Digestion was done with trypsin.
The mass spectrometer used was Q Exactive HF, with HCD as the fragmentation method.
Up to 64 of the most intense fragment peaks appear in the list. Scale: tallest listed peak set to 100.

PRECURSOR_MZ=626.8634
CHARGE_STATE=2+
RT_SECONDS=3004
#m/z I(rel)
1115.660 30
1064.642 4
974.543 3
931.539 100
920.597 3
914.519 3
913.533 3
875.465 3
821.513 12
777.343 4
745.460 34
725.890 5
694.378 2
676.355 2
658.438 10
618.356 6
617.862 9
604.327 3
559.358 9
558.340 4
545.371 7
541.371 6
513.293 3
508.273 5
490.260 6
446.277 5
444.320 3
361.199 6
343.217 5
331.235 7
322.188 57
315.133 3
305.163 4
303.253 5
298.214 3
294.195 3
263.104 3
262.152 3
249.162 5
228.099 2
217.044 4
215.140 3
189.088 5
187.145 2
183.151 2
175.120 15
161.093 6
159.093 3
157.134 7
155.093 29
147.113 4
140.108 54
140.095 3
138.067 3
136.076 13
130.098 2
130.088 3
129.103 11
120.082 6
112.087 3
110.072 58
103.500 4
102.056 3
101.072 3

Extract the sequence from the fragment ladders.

Precursor at m/z 626.8634 and 2+, hence neutral mass 1251.712 Da.

Beginning at water plus a proton (19.018), read the y ions from the C-terminus:
y1 175.120: +156.102 = R
y2 262.152: +87.032 = S
y(n) 446.277: +184.125 = a gap that could be A + L/I
y(n) 559.358: +113.081 = L/I
y(n) 745.460: +186.102 = a gap that could be S + V
y(n) 931.539: +186.079 = W
y(n) 1115.660: +184.121 = a gap that could be A + L/I
The gap from the last y ion to the whole peptide (MH+) is 137.06, which corresponds to H

b ions, from the N-terminus, starting at a proton (1.007):
b(n) 322.188: +321.181 = a stretch of undetermined residues
b(n) 508.273: +186.085 = W
b(n) 694.378: +186.105 = a gap that could be S + V

These steps get as far as H<gap 184.121>W<gap 186.105>L<gap 184.125>SR, leaving the gaps open. Each L may be isoleucine.

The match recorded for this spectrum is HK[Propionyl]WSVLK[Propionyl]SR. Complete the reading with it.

- K[Propionyl]: calculated 184.121, observed 184.121
- SV: calculated 186.100, observed 186.105
- K[Propionyl]: calculated 184.121, observed 184.125
The peptide's calculated mass is 1251.709 Da.

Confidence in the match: 90%
Assignments:
175.120  y1 +R
262.152  y2 +S
446.277  y3 +K[Propionyl]
559.358  y4 +L
745.460  y6 +SV
931.539  y7 +W
1115.660  y8 +K[Propionyl]
558.340  y8 2+
322.188  b2 +HK[Propionyl]
508.273  b3 +W
694.378  b5 +SV
913.533  y7-H2O
914.519  y7-NH3
305.163  b2-NH3
490.260  b3-H2O
676.355  b5-H2O
974.543  b7-NH3
294.195  a2
617.862  precursor-H2O 2+
618.356  precursor-NH3 2+
298.214  int LK[Propionyl]
110.072  imm H
112.087  imm R-NH3
159.093  imm W